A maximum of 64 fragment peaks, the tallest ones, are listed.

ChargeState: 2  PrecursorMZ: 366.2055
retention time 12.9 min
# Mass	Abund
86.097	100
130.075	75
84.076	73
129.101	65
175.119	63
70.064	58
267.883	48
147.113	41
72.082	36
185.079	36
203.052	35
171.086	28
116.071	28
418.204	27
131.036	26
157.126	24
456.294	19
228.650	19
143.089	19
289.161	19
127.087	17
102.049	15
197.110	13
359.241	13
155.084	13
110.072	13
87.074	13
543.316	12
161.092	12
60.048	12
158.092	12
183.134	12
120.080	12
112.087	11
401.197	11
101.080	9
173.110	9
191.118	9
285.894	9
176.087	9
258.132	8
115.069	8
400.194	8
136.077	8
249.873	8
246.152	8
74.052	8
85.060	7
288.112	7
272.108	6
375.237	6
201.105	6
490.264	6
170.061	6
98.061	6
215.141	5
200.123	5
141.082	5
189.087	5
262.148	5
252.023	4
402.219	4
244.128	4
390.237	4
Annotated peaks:
m/z 175.119: y1 +R
m/z 246.152: y2 +A
m/z 359.241: y3 +L
m/z 456.294: y4 +P
m/z 228.650: y4++
m/z 543.316: y5 +S
m/z 189.087: b2 +ST
m/z 158.092: y1-NH3
m/z 161.092: a2
m/z 70.064: P immonium
m/z 86.097: L/I immonium
m/z 112.087: R-NH3 immonium
Peptide candidates:
- STSPLAR: near certain
Monoisotopic mass: 730.3974 Da; Share of listed intensity explained: 27%; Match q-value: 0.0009; Source protein: Cone cGMP-specific 3',5'-cyclic phosphodiesterase subunit alpha' (Pde6c, Q91ZQ1); Residues: 617-623; Organism: Mus musculus; Precursor neutral mass: 730.396 Da; Residues the ladder does not order: S1-T2

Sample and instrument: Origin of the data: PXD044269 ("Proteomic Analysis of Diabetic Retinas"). Origin (species): Mus musculus. The peptides come from proteins digested with trypsin. Acquisition was done on LTQ Orbitrap Velos.